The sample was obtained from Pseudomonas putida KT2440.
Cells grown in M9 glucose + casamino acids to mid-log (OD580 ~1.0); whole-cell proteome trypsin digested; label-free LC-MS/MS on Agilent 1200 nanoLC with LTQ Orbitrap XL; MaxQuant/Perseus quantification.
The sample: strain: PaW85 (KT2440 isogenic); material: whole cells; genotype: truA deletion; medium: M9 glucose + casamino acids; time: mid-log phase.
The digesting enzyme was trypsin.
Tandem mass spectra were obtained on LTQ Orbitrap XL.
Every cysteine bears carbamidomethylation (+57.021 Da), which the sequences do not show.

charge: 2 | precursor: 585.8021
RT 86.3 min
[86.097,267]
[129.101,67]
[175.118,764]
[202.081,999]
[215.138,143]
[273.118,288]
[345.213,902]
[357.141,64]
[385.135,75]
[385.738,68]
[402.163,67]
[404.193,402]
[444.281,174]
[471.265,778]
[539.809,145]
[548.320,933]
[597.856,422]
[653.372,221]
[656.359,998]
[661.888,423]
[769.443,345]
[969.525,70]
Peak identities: 345.21 [y3+], 444.28 [y4+], 656.36 [y6+], 769.44 [y7+], 969.53 [y9+], 202.08 [b2+], 273.12 [b3+], 402.16 [b4+], 129.10 [y1-H2O+], 385.14 [b4-NH3+], 86.10 [immonium L/I]
Peptide call: SNAELPDVPTK (confidence 0.99)
Modified residues: none | Formula: C50H83N13O19 | Monoisotopic mass: 1169.5928 Da | Precursor error: -2.7 ppm | Matched intensity: 49% | Bond coverage: 6 of 10 | From protein: Flagellin FlaG (PP_4377, Q88ES6) | Taxon: Pseudomonas putida